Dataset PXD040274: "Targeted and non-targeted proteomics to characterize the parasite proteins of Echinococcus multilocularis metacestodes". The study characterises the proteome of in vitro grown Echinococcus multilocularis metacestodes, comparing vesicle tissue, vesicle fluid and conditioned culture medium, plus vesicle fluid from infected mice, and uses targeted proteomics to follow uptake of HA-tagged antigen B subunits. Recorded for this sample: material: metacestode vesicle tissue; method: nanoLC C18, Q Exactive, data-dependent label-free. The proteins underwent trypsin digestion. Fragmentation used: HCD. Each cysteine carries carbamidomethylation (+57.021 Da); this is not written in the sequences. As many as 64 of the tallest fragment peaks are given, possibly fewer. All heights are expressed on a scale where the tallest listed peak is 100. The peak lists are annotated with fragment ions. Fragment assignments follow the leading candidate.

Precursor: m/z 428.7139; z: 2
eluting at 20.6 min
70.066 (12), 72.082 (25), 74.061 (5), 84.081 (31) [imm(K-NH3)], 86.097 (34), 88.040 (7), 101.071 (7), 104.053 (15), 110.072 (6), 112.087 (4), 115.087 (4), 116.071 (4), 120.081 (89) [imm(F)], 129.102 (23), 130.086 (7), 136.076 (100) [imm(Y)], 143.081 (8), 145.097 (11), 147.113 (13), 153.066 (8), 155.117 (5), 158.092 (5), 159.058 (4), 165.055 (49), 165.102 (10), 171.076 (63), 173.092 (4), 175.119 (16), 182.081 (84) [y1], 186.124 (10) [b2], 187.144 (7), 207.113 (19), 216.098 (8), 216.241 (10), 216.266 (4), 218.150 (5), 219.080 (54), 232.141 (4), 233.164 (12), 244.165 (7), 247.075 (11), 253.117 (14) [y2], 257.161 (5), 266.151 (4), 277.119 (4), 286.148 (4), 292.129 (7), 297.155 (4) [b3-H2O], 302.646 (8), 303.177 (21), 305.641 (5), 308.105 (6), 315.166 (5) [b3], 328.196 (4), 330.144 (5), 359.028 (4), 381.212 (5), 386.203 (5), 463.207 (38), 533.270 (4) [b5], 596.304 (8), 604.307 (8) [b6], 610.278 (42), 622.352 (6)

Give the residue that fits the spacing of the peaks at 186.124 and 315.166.
Delta = 129.042; match: glutamate (E) (residue mass 129.043).

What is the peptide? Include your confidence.
GKEFAAAY, 99%

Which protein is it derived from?
Malate dehydrogenase (EmuJ_001185000, A0A068Y0L2), residues 331 to 338.

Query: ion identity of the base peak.
m/z: 136.076 | Ion: imm(Y) | Description: the immonium ion of tyrosine

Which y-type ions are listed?
y1 and y2.

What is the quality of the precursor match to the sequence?
We calculate m/z 428.7136, so the error is +0.7 ppm.